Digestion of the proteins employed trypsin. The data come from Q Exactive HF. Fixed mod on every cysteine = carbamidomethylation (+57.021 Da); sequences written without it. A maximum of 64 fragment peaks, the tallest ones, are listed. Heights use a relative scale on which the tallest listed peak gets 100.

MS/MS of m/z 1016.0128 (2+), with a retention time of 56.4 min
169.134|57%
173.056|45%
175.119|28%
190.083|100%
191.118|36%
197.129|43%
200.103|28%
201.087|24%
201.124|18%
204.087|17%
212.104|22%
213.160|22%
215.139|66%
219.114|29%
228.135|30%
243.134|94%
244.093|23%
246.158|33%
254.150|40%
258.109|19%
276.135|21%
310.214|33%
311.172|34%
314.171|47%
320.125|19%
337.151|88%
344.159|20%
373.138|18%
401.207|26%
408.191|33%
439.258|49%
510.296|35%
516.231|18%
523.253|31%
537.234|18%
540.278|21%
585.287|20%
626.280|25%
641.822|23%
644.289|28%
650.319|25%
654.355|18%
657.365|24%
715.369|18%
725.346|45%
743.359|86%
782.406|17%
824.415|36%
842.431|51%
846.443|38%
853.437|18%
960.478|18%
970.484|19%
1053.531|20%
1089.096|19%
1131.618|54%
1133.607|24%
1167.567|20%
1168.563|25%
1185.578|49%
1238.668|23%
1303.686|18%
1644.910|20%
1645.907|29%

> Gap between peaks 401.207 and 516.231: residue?
The distance between the peaks is 115.024, which fits the residue mass of aspartate (D), 115.027.

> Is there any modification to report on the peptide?
No, there is none to report.

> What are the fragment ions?
169.134 = int PV-CO | 173.056 = y2-NH3 | 190.083 = y2 | 191.118 = int AF-CO | 197.129 = int PV | 201.087 = int EA | 212.104 = int NP | 213.160 = int VL | 215.139 = int TL | 219.114 = int AF | 228.135 = int QV | 243.134 = int LE | 244.093 = int DQ | 254.150 = b3-H2O | 276.135 = int AFG | 310.214 = int PVL | 311.172 = int NPV | 314.171 = int LEA | 320.125 = y3-NH3 | 337.151 = y3 | 344.159 = int QTN | 373.138 = int EDQ | 401.207 = b4 | 408.191 = y4 | 439.258 = int PVLE | 510.296 = int PVLEA | 516.231 = b5 | 537.234 = y5 | 626.280 = b6-H2O | 644.289 = b6 | 650.319 = y6 | 657.365 = int PVLEAF | 715.369 = a7 | 725.346 = b7-H2O | 743.359 = b7 | 824.415 = b8-H2O | 842.431 = b8 | 846.443 = y8 | 960.478 = y9 | 970.484 = b9 | 1053.531 = b10-H2O | 1167.567 = b11-H2O | 1168.563 = b11-NH3 | 1185.578 = b11

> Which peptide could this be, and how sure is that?
GTLEDQVVQTNPVLEAFGN
Certainty: 0.99
Other contenders: -

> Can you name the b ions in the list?
b4, b5, b6, b7, b8, b9 and b11.

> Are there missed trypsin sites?
No, none.

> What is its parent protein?
Myosin heavy chain isoform L (Mhc, A0A1B1NJ80, Locusta migratoria), residues 216 to 234.

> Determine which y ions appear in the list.
y2, y3, y4, y5, y6, y8 and y9.